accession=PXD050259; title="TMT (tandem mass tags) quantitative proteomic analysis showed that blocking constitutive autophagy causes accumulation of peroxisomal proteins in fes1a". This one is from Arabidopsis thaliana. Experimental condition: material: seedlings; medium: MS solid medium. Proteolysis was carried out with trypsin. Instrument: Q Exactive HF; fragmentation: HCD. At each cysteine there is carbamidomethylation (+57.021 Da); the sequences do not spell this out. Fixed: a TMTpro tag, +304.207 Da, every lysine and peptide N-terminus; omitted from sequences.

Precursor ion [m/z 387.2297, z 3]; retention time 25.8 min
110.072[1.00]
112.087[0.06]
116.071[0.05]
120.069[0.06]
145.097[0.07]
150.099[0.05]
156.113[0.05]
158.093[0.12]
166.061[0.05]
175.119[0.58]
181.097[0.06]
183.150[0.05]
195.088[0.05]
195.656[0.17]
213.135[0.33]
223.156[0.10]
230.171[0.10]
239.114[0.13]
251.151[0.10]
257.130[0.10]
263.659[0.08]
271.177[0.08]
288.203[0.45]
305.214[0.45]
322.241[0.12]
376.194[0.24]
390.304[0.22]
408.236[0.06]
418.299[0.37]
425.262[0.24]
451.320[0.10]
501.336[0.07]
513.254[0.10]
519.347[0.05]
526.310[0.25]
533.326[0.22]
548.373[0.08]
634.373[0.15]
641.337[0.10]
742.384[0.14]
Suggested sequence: ITDTHIR
Match confidence: confident, 99%
Mods: only the fixed ones | Formula: C44[13C]7H87N13[15N]2O15 | Calculated monoisotopic mass: 1158.6682 Da | Cleavages seen: 6 of 6 | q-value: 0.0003 | Observed mass: 1158.667 Da
Labelled peaks:
110.072[1.00] immonium H
112.087[0.06] immonium R-NH3
116.071[0.05] ?
120.069[0.06] ?
145.097[0.07] ?
150.099[0.05] ?
156.113[0.05] ?
158.093[0.12] y1-NH3
166.061[0.05] ?
175.119[0.58] y1
181.097[0.06] ?
183.150[0.05] ?
195.088[0.05] ?
195.656[0.17] ?
213.135[0.33] y3++
223.156[0.10] int HI-CO
230.171[0.10] ?
239.114[0.13] int TH
251.151[0.10] int HI
257.130[0.10] ?
263.659[0.08] y4++
271.177[0.08] y2-NH3
288.203[0.45] y2
305.214[0.45] cleaved tag
322.241[0.12] ?
376.194[0.24] ?
390.304[0.22] a1
408.236[0.06] y3-NH3
418.299[0.37] b1
425.262[0.24] y3
451.320[0.10] ?
501.336[0.07] b2-H2O
513.254[0.10] ?
519.347[0.05] b2
526.310[0.25] y4
533.326[0.22] ?
548.373[0.08] ?
634.373[0.15] b3
641.337[0.10] y5
742.384[0.14] y6